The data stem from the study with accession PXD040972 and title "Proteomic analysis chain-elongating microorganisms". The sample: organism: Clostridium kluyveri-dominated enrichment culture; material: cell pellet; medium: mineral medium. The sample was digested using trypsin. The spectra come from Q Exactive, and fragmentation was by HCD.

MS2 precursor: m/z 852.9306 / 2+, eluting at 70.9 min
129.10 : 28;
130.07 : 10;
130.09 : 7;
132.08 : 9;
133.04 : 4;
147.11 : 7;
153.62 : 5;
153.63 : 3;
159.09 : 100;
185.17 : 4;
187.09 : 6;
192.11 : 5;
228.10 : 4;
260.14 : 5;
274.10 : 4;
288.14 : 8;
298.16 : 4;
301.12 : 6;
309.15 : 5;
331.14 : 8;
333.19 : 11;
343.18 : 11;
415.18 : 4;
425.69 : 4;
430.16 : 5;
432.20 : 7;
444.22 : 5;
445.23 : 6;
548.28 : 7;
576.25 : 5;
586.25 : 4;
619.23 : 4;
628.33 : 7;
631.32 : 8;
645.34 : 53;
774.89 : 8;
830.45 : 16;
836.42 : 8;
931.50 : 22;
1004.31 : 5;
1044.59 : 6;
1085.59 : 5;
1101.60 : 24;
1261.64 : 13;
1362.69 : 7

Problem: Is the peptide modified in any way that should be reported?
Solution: Yes, this peptide has carbamidomethylation on C5.

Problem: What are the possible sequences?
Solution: GVWTC(+57.02)GITGKPTNWK - confident

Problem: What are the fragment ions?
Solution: 147.11 = y1 +K; 333.19 = y2 +W; 548.28 = y4 +TN; 645.34 = y5 +P; 830.45 = y7 +GK; 931.50 = y8 +T; 1044.59 = y9 +I; 1101.60 = y10 +G; 1261.64 = y11 +C(+57.02); 631.32 = y11 2+; 1362.69 = y12 +T; 774.89 = y13 2+ +W; 343.18 = b3 +GVW; 444.22 = b4 +T; 130.09 = y1-NH3; 129.10 = a2; 260.14 = int. WT-CO; 288.14 = int. WT; 331.14 = int. C(+57.02)GI; 133.04 = imm. C(cam); 159.09 = imm. W

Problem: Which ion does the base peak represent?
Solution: m/z 159.09, ion imm. W, the immonium ion of tryptophan.

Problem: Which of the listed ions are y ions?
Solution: y1, y2, y4, y5, y7, y8, y9, y10, y11, y12 and y13.